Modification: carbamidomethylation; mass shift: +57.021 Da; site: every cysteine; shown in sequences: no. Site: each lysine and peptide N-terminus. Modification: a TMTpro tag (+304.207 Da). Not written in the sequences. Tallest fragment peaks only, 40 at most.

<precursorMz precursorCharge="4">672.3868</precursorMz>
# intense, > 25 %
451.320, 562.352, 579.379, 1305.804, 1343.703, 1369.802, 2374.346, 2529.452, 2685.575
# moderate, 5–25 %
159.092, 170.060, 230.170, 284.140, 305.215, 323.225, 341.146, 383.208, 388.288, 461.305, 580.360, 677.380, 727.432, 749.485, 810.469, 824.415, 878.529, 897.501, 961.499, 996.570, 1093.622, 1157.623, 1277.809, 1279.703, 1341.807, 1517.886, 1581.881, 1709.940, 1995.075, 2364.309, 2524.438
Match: GVTDM[Oxidation]IKPDQVEGIQK, confident
Modifications: oxidation on M5; Calculated monoisotopic mass: 2685.5193 Da; Precursor mass error: -0.4 ppm; From protein: Kinectin 1 (Ktn1, A0A8I6A4W2); Protein's organism: Rattus norvegicus; Observed mass: 2685.518 Da
Peaks accounted for:
305.215 → whole tag
341.146 → internal PDQ
451.320 → y1
461.305 → b2
562.352 → b3
579.379 → y2
677.380 → b4
749.485 → y4
824.415 → b5
878.529 → y5
996.570 → y12-H2O 2+
1305.804 → b7-CH4SO
1341.807 → a7
1369.802 → b7
1517.886 → b9-CH4SO
1581.881 → b9
1709.940 → b10
1995.075 → b13

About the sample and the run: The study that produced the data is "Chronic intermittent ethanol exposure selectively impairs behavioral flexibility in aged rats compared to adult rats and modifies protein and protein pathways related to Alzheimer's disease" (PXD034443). This one is from Rattus norvegicus. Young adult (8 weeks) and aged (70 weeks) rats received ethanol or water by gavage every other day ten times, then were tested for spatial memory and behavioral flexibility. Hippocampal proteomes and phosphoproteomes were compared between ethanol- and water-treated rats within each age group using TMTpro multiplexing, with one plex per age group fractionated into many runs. Sample conditions: material: hippocampus; time: young adult (8 weeks old at start); tmt mix: ethanol gavage and water gavage rats; fraction: 1. Proteolysis: trypsin. Data acquired on Q Exactive HF.